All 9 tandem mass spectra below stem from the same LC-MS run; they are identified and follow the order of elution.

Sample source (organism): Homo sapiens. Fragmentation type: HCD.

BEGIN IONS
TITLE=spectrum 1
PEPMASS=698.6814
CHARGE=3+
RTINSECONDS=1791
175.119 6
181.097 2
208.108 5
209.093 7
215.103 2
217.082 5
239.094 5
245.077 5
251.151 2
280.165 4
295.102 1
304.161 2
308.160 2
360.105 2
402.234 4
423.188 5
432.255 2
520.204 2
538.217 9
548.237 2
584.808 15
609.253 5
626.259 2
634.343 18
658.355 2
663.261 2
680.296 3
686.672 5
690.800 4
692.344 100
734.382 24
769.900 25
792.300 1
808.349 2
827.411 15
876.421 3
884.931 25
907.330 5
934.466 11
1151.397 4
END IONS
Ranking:
1. QPVDDAAEVPQREPEKER picked at isotope +1 90%
Matched peaks: 692.344 is parent-H2O³⁺, 769.900 is y13²⁺, 884.931 is y15²⁺, 734.382 is y12²⁺, 634.343 is y10²⁺, 584.808 is y9²⁺, 827.411 is y14²⁺, 934.466 is y16²⁺, 538.217 is b5-NH3, 209.093 is b2-NH3, 175.119 is y1, 609.253 is b6-NH3, 208.108 is b2-H2O, 423.188 is b4-NH3, 876.421 is y15-NH3²⁺, 680.296 is b7-NH3, 304.161 is y2, 432.255 is y3, 308.160 is b3-NH3, 215.103 is int(VD), 808.349 is b8-H2O, 658.355 is y5

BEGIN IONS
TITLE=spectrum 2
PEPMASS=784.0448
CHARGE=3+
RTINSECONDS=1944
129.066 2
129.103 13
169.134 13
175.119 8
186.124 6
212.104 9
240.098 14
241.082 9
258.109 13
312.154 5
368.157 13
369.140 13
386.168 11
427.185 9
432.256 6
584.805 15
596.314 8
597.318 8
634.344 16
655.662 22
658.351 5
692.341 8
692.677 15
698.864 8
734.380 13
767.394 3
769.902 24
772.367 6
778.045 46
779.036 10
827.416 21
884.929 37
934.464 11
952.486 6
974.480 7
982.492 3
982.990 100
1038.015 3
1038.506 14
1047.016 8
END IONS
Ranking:
1. QEQPVDDAAEVPQREPEKER 90%
Mass error: -3.0 ppm
Matched peaks: 982.990 is y17²⁺, 778.045 is parent-H2O³⁺, 884.929 is y15²⁺, 769.902 is y13²⁺, 655.662 is y17³⁺, 827.416 is y14²⁺, 634.344 is y10²⁺, 584.805 is y9²⁺, 1038.506 is y18-NH3²⁺, 240.098 is b2-H2O, 368.157 is b3-H2O, 734.380 is y12²⁺, 369.140 is b3-NH3, 258.109 is b2, 386.168 is b3, 934.464 is y16²⁺, 241.082 is b2-NH3, 427.185 is int(PVDD), 698.864 is y11²⁺, 175.119 is y1, 1047.016 is y18²⁺, 974.480 is y17-NH3²⁺, 432.256 is y3, 312.154 is int(PVD), 658.351 is y5, 1038.015 is y18-H2O²⁺

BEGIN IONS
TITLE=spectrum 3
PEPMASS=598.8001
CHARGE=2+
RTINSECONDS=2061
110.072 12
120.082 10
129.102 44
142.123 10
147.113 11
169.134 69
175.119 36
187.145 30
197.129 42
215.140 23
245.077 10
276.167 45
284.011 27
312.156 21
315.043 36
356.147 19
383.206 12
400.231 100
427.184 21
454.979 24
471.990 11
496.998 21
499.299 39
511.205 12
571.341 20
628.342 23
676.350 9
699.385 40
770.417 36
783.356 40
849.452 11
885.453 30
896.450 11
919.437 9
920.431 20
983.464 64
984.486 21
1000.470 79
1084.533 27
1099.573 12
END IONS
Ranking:
1. PVDDAAEVPQR 99%
Mass error: +1.9 ppm
Matched peaks: 400.231 is y3, 1000.470 is y9, 169.134 is a2, 197.129 is b2, 699.385 is y6, 499.299 is y4, 770.417 is y7, 175.119 is y1, 885.453 is y8, 628.342 is y5, 427.184 is b4, 312.156 is b3, 383.206 is y3-NH3

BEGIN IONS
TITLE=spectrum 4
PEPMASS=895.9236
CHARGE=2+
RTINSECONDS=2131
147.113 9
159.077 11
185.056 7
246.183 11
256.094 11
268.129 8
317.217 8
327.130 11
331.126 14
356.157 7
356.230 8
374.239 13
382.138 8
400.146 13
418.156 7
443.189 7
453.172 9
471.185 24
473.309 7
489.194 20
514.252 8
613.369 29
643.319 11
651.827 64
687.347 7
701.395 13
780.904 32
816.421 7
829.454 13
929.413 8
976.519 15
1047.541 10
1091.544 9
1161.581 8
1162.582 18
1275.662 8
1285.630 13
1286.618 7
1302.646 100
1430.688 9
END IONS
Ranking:
1. DSASGAPNDFQNNVQVK 99%
Mass error: +5.3 ppm
Matched peaks: 1302.646 is y11, 651.827 is y11²⁺, 471.185 is b6-H2O, 489.194 is b6, 976.519 is y8, 400.146 is b5-H2O, 829.454 is y7, 374.239 is y3, 701.395 is y6, 1285.630 is y11-NH3, 327.130 is int(PND), 643.319 is y11-NH3²⁺, 246.183 is y2, 256.094 is b3-H2O, 159.077 is int(SA), 147.113 is y1, 1091.544 is y9, 356.230 is y3-H2O, 473.309 is y4, 418.156 is b5, 185.056 is b2-H2O, 687.347 is y12²⁺

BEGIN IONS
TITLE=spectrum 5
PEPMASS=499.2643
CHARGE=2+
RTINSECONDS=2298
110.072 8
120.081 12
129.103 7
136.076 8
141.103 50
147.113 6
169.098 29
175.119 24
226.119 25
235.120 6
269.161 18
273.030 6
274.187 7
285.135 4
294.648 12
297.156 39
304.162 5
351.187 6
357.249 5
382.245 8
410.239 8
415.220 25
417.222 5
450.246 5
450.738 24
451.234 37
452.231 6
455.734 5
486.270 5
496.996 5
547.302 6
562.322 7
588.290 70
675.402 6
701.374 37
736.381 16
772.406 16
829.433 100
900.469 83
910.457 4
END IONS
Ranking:
1. PAGAIHFQ(+0.98)R 99%
Mass error: -0.1 ppm
Matched peaks: 829.433 is y7, 900.469 is y8, 588.290 is y4, 141.103 is a2, 297.156 is b4, 701.374 is y5, 451.234 is y3, 169.098 is b2, 226.119 is b3, 415.220 is y7²⁺, 450.738 is y8²⁺, 175.119 is y1, 269.161 is a4, 772.406 is y6, 294.648 is y4²⁺, 120.081 is imm. F, 110.072 is imm. H, 410.239 is b5, 382.245 is a5, 351.187 is y5²⁺, 547.302 is b6, 304.162 is y2, 285.135 is int(HF)

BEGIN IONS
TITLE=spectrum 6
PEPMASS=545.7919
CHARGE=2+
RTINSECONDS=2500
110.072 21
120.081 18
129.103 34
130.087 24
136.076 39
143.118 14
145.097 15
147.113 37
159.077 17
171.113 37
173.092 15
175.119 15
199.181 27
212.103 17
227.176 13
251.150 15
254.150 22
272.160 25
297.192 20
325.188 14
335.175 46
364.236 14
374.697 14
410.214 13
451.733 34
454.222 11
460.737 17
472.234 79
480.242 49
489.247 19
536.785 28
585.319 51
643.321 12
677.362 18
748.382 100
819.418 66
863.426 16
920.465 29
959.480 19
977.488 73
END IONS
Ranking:
1. LGTAYIHGMK 99%
Mass error: +4.7 ppm
Matched peaks: 748.382 is y6, 472.234 is y4, 977.488 is y9, 819.418 is y7, 585.319 is y5, 480.242 is y9-H2O²⁺, 335.175 is y3, 136.076 is imm. Y, 147.113 is y1, 171.113 is b2, 451.733 is y8-H2O²⁺, 129.103 is y1-H2O, 920.465 is y8, 536.785 is parent-H2O²⁺, 272.160 is b3, 130.087 is y1-NH3, 254.150 is b3-H2O, 110.072 is imm. H, 959.480 is y9-H2O, 489.247 is y9²⁺, 159.077 is int(GT), 460.737 is y8²⁺, 173.092 is int(TA), 251.150 is int(IH), 145.097 is int(TA-CO), 143.118 is a2, 374.697 is y6²⁺, 325.188 is b4-H2O, 410.214 is y7²⁺, 454.222 is y4-H2O

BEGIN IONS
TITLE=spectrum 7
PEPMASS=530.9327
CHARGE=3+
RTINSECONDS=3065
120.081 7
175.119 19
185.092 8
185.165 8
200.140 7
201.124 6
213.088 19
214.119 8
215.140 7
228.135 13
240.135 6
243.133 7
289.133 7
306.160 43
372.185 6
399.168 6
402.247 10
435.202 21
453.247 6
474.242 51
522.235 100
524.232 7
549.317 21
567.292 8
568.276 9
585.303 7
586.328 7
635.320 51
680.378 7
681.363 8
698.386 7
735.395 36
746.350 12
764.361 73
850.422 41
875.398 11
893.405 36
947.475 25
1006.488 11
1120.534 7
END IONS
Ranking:
1. GGVGSLNLEELSEMR 99%
Mass error: +2.7 ppm
Matched peaks: 522.235 is y4, 764.361 is y6, 635.320 is y5, 306.160 is y2, 893.405 is y7, 435.202 is y3, 175.119 is y1, 228.135 is int(LN), 746.350 is y6-H2O, 875.398 is y7-H2O, 1006.488 is y8, 568.276 is b7-NH3, 567.292 is b7-H2O, 214.119 is b3, 681.363 is b8-NH3, 215.140 is int(LE-CO), 680.378 is b8-H2O, 698.386 is b8, 200.140 is int(LN-CO), 289.133 is y2-NH3, 1120.534 is y9, 243.133 is int(LE), 585.303 is b7, 201.124 is int(SL), 453.247 is b6-H2O

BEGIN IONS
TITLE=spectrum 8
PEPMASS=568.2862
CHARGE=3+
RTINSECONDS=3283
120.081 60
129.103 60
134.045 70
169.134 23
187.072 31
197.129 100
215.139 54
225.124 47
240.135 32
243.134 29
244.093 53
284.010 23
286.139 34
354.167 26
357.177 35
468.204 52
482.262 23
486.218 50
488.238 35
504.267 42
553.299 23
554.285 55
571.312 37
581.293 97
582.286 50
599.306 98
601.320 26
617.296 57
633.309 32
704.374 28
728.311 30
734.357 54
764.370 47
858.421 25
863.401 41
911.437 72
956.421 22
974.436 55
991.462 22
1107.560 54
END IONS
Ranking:
1. ELENIIQETEKELD 99%
Mass error: +3.5 ppm
Matched peaks: 599.306 is b5, 581.293 is b5-H2O, 134.045 is y1, 974.436 is y8-NH3, 215.139 is a2, 734.357 is y6, 244.093 is int(EN), 468.204 is b4-H2O, 486.218 is b4, 225.124 is b2-H2O, 504.267 is y4, 863.401 is y7, 571.312 is a5, 488.238 is int(ETEK), 357.177 is int(LEN), 633.309 is y5, 243.134 is b2, 354.167 is b3-H2O, 991.462 is y8

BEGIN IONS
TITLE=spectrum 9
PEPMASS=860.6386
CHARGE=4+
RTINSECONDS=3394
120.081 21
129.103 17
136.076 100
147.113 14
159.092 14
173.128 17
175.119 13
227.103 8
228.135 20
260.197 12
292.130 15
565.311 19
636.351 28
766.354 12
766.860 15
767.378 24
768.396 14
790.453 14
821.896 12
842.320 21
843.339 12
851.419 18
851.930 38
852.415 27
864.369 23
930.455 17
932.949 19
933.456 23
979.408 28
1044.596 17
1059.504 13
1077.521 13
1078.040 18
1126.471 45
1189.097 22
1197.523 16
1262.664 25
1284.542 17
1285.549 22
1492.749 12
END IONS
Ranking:
1. HMEDSEIKGEVLYLGYYQSAFDWDDETAK 90%
Mass error: +0.4 ppm
Matched peaks: 136.076 is imm. Y, 1126.471 is y9, 979.408 is y8, 933.456 is b16²⁺ 13C, 864.369 is y7, 1285.549 is y11 13C, 120.081 is imm. F, 842.320 is b7, 932.949 is b16²⁺, 851.419 is b15²⁺, 1284.542 is y11, 129.103 is y1-H2O, 1197.523 is y10, 766.860 is b13²⁺ 13C, 292.130 is int(YQ), 159.092 is imm. W, 147.113 is y1, 766.354 is b13²⁺